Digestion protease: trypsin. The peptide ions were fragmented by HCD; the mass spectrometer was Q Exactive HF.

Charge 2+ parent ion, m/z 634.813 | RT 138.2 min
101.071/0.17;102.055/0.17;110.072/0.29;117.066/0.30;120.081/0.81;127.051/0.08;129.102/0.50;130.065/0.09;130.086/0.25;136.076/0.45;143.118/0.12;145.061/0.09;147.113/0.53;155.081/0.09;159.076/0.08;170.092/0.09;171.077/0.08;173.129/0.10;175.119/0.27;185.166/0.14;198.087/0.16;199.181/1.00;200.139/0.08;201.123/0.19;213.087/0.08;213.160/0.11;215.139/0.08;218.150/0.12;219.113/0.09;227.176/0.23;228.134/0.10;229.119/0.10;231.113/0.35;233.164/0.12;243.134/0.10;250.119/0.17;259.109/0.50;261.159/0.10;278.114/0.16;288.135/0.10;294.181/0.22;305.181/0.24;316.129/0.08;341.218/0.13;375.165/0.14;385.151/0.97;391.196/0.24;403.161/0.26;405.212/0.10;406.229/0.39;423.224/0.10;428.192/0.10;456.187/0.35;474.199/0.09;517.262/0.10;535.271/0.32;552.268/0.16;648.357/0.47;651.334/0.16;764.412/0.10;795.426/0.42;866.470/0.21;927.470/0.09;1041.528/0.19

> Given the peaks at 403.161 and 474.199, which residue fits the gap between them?
They sit 71.038 apart, and that matches alanine (A) (residue mass 71.037).

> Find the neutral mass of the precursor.
A neutral mass of 1267.611 Da follows from (m/z − 1.00728) × 2.

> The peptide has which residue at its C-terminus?
K, that is, lysine.

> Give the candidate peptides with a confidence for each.
[-17.0265]-QFGSAFLETSAK
ID confidence: 99%
Also possible: none in contention

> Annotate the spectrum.
101.071 immonium Q | 102.055 immonium E | 117.066 internal GS-CO | 120.081 immonium F | 127.051 internal GS-H2O | 129.102 y1-H2O | 130.086 y1-NH3 | 145.061 internal GS | 147.113 y1 | 159.076 internal SA | 200.139 y2-H2O | 201.123 y2-NH3 | 215.139 internal LE-CO | 218.150 y2 | 219.113 internal AF | 231.113 a2 | 233.164 internal FL-CO | 243.134 internal LE | 259.109 b2 | 261.159 internal FL | 288.135 a3 | 305.181 y3 | 316.129 b3 | 375.165 a4 | 385.151 b4-H2O | 403.161 b4 | 406.229 y4 | 456.187 b5-H2O | 474.199 b5 | 517.262 y5-H2O | 535.271 y5 | 648.357 y6 | 795.426 y7 | 866.470 y8